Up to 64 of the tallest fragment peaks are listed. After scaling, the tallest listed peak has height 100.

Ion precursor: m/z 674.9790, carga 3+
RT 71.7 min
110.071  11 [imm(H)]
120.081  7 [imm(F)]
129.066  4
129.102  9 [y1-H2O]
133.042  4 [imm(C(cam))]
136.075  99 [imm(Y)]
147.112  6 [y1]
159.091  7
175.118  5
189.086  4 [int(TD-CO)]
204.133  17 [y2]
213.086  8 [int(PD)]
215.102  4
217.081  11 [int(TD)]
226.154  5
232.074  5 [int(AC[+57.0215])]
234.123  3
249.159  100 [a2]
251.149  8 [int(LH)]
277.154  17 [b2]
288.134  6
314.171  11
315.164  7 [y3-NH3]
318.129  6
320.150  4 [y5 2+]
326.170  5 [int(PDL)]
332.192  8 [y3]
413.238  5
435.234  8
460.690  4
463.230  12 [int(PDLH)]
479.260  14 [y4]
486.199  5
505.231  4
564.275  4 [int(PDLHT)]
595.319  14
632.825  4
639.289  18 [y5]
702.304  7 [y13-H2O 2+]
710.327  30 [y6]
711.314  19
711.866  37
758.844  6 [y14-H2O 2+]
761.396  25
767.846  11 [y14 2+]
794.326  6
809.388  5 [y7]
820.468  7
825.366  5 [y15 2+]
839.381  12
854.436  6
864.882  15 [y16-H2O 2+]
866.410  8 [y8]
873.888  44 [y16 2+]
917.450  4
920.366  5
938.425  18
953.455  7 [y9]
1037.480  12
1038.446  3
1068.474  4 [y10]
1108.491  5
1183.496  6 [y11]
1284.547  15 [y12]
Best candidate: LYPDLHTDDSGVAC[+57.0215]FQGK
Estimated probability: 0.99
Chemical formula: C88H131N23O30S
Monoisotopic mass: 2021.9153 Da
Explained intensity: 68%
Bonds covered: 15 of 17
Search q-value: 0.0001

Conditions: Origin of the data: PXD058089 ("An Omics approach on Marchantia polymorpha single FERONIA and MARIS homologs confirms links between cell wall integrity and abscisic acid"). The sample under study is from Marchantia polymorpha. Sample conditions: run type: fraction series; material: thallus with rhizoids; pooled conditions: Tak-1, Tak-2, Mpfer-1, Mpmri-1; extract: strong cation exchange fractionation; fraction: SCX fraction 7. The proteins had been digested by trypsin. Instrument: Q Exactive Plus (fragmentation by HCD).